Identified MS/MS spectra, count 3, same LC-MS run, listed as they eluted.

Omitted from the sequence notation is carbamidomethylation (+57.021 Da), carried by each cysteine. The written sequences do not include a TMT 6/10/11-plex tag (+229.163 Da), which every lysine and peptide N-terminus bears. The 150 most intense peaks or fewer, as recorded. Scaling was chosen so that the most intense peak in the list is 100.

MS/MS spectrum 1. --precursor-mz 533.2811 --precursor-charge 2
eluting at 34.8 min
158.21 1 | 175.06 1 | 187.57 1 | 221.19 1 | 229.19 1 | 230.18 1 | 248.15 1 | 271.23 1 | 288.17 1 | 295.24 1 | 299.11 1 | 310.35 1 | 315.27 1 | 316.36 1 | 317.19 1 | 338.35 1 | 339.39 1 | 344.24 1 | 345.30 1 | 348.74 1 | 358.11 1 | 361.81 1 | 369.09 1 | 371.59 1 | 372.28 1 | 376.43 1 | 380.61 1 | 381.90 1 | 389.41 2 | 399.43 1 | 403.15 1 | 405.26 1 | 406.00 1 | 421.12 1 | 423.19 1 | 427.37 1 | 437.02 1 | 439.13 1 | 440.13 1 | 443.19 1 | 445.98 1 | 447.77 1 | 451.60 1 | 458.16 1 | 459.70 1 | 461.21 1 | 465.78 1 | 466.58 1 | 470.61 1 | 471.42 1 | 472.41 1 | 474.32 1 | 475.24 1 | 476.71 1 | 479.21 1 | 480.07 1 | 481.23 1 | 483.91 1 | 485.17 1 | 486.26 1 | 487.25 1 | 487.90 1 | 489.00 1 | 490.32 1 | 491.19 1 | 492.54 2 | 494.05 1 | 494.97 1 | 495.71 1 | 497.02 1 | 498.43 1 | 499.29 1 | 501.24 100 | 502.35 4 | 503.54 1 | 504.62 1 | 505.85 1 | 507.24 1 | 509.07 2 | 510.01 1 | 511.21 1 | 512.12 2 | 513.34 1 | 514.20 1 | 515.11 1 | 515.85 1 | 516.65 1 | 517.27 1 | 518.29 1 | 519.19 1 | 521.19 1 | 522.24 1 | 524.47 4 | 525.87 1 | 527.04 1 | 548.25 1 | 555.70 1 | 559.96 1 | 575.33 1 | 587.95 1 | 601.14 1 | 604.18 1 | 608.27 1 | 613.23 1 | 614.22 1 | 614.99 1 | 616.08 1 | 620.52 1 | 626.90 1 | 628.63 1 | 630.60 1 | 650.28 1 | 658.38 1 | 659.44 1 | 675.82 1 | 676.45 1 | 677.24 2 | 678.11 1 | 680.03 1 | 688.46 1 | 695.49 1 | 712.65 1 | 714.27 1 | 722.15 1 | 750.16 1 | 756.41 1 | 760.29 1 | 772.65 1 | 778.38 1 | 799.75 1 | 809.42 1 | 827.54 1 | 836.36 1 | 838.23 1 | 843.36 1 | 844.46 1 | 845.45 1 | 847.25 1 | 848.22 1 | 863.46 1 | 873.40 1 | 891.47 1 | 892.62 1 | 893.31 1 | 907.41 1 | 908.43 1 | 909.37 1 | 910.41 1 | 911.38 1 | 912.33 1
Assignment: NM[Oxidation]GETLR (probable)
PTMs: oxidation on M2
Species: Paratrimastix pyriformis
Peaks accounted for: 501.24 = y4-NH3+ | 502.35 = y4-NH3+ M+1 | 524.47 = precursor-H2O++

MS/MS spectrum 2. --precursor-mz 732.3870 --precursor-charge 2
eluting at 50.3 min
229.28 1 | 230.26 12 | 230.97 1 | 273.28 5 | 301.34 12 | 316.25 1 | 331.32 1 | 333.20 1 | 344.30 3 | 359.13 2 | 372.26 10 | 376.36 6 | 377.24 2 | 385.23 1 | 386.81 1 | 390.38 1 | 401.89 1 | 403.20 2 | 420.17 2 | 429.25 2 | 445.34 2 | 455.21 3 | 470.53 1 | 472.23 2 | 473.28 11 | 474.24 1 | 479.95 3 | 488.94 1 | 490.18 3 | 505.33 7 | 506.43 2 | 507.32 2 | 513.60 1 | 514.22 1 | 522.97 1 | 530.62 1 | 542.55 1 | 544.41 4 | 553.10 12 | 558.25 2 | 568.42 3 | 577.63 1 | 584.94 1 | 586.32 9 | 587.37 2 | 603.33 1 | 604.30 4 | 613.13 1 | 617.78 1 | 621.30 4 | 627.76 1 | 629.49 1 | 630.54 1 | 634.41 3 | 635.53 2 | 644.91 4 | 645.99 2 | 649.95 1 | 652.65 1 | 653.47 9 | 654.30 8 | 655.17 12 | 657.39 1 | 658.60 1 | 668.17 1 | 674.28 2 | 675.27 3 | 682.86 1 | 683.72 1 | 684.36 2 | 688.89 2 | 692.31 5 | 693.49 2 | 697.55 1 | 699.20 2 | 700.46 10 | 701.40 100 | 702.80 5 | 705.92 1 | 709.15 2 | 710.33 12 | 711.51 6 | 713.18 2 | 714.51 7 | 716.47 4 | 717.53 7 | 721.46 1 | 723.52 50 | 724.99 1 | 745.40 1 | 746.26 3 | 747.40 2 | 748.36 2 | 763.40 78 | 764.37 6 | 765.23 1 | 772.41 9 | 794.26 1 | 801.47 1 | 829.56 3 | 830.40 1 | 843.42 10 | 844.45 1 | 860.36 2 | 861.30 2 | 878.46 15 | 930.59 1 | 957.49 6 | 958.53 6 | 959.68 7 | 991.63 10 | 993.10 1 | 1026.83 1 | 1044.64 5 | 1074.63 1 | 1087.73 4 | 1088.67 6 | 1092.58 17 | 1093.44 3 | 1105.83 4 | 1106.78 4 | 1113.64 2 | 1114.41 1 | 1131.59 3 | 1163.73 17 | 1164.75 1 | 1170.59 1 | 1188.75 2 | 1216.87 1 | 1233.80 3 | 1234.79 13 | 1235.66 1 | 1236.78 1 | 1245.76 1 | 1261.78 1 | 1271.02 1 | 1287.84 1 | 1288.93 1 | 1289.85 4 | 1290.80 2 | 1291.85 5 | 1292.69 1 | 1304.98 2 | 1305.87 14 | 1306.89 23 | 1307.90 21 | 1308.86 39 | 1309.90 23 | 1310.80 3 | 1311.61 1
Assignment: AATLDAANSSGTR (secure)
PTMs: only the fixed ones
Species: Paratrimastix pyriformis
Peaks accounted for: 273.28 = a1+ | 301.34 = b1+ | 344.30 = a2+ | 372.26 = b2+ | 403.20 = y4-NH3+ | 420.17 = y4+ | 455.21 = b3-H2O+ | 473.28 = b3+ | 474.24 = b3+ M+1 | 490.18 = y5-NH3+ | 507.32 = y5+ | 568.42 = b4-H2O+ | 586.32 = b4+ | 587.37 = b4+ M+1 | 604.30 = y6-NH3+ | 621.30 = y6+ | 674.28 = y7-H2O+ | 675.27 = y7-NH3+ | 692.31 = y7+ | 693.49 = y7+ M+1 | 701.40 = b5+ | 723.52 = precursor-H2O++ | 763.40 = y8+ | 764.37 = y8+ M+1 | 772.41 = b6+ | 843.42 = b7+ | 844.45 = b7+ M+1 | 878.46 = y9+ | 957.49 = b8+ | 991.63 = y10+ | 1044.64 = b9+ | 1092.58 = y11+ | 1093.44 = y11+ M+1 | 1113.64 = b10-H2O+ | 1131.59 = b10+ | 1163.73 = y12+ | 1164.75 = y12+ M+1

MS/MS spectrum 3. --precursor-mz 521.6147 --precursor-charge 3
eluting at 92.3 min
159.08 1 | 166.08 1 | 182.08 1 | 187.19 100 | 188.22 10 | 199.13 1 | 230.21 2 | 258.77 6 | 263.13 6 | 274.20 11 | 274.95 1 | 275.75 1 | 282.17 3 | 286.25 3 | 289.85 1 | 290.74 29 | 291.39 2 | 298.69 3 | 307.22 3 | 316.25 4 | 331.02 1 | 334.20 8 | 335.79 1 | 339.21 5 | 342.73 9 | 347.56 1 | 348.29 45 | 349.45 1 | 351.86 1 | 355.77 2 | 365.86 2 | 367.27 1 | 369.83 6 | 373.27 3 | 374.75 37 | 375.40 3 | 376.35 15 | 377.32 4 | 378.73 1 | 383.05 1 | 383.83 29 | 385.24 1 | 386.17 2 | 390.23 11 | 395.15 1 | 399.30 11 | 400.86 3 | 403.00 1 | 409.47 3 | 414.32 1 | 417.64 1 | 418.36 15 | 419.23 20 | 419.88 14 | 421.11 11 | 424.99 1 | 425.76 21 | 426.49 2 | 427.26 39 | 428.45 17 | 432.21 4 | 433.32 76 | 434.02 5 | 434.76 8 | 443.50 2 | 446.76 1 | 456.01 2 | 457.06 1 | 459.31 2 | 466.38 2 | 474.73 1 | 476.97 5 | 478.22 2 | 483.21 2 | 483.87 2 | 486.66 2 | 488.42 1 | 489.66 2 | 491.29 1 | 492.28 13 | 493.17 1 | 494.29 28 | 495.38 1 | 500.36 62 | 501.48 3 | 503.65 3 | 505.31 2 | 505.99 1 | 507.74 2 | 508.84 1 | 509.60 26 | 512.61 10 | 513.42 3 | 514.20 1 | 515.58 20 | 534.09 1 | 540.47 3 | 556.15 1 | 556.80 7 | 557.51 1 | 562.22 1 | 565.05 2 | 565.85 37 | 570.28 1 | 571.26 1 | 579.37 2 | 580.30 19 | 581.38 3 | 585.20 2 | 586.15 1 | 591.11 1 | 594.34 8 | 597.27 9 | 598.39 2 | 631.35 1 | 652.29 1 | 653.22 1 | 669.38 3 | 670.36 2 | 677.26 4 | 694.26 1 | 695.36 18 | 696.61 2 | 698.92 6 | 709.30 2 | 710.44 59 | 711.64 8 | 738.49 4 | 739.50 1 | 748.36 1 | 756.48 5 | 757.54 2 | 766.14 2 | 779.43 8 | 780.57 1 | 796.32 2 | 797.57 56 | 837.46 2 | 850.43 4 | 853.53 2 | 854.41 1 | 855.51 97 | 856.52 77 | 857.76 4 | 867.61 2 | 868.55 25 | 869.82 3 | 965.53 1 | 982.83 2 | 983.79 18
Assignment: FYGISADM[Oxidation]GK (secure)
PTMs: oxidation on M8
Species: Paratrimastix pyriformis
Peaks accounted for: 290.74 = y3++ | 348.29 = y4++ | 374.75 = y5-H2O++ | 376.35 = y1+ | 383.83 = y5++ | 390.23 = b5-H2O++ | 399.30 = b5++ | 418.36 = y6-H2O++ | 425.76 = b6-H2O++ | 427.26 = y6++ | 433.32 = y2+ | 434.76 = b6++ | 492.28 = b7++ | 512.61 = y8++ | 540.47 = b2+ | 565.85 = b8++ | 580.30 = y3+ | 581.38 = y3+ M+1 | 597.27 = b3+ | 598.39 = b3+ M+1 | 695.36 = y4+ | 710.44 = b4+ | 779.43 = b5-H2O+ | 780.57 = b5-H2O+ M+1 | 797.57 = b5+ | 853.53 = y6+ | 868.55 = b6+

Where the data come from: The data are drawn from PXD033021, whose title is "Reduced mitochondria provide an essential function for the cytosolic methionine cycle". The sample is from Paratrimastix pyriformis. Sample conditions: material: cells; tmt channels: differential centrifugation subcellular fractions (LOPIT). The digesting enzyme was trypsin. Instrument: Orbitrap Fusion; fragmentation: CID. Fragments were measured at unit resolution, so match them within 0.5 m/z.